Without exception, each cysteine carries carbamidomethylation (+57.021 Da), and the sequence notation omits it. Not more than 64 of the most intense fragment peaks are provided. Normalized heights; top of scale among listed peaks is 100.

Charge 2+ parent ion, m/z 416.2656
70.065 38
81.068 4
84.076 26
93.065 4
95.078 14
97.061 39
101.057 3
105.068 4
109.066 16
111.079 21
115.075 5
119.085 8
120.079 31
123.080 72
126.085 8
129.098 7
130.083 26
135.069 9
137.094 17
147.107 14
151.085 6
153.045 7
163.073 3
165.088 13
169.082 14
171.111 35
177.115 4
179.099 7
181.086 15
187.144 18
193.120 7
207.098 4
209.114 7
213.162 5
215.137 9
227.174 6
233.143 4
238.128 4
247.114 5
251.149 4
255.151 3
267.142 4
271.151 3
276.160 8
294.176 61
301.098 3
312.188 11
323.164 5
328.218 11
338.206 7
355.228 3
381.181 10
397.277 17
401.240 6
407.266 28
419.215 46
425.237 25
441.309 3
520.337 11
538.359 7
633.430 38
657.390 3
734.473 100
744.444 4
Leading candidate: VLPPLHR
Confidence: 0.40
Alternatives: VPPILHR, probability 0.15
The fragments do not clearly separate these candidates.
Precursor neutral mass: 830.517 Da
Annotated peaks (top candidate): 70.07 -> P immonium, 407.27 -> b4, 312.19 -> y2, 520.34 -> b5, 213.16 -> b2, 657.39 -> b6

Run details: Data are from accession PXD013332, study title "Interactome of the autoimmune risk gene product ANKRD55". Origin (species): Homo sapiens. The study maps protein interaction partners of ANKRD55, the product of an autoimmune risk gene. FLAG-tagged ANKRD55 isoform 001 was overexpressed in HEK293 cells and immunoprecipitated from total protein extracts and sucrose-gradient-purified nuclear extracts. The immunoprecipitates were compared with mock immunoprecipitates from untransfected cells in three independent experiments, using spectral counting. The sample: strain: HEK293; material: cells; genotype: untransfected (mock); extract: total protein extract, FLAG immunoprecipitate; method: nanoLC-MS/MS, LTQ Orbitrap XL, DDA CID. Protease used: trypsin. The spectra were recorded with CID fragmentation.